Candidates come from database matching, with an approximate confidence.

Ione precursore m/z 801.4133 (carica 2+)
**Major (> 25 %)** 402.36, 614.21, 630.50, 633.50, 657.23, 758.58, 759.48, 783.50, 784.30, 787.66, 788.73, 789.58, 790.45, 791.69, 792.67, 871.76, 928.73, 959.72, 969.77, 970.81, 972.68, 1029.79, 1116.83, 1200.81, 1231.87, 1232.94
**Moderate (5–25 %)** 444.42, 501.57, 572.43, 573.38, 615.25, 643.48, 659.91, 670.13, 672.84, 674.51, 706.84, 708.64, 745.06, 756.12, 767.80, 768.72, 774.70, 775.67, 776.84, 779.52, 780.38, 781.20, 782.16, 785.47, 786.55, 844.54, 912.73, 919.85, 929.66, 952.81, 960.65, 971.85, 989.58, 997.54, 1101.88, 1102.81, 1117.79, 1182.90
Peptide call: GEAIDSTGLQEVNLR [almost certain]
PTMs: none; Intensity explained: 39%; Bonds covered: 10 of 14; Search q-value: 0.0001; Neutral mass: 1600.812 Da; Stretches of unproven order: G1-E2, A3-I4, N13-R15
Annotation: 402.36 y3 | 501.57 y4 | 630.50 y5 | 758.58 y6 | 871.76 y7 | 928.73 y8 | 1029.79 y9 | 1116.83 y10 | 1231.87 y11 | 708.64 y13^2 | 573.38 b6 | 674.51 b7 | 844.54 b9 | 972.68 b10 | 1200.81 b12 | 792.67 precursor-H2O^2 | 759.48 y6 iso1 | 929.66 y8 iso1 | 1117.79 y10 iso1 | 1232.94 y11 iso1

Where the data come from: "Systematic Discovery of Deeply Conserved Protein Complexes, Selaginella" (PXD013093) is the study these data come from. organism=Selaginella moellendorffii. Recorded for this sample: run type: fraction series; material: green tissue; extract: native protein extract, size exclusion chromatography; fraction: SEC fraction 26. The proteins were cleaved with trypsin. Data were collected on Orbitrap Fusion Lumos. Fragment tolerance: 0.5 m/z.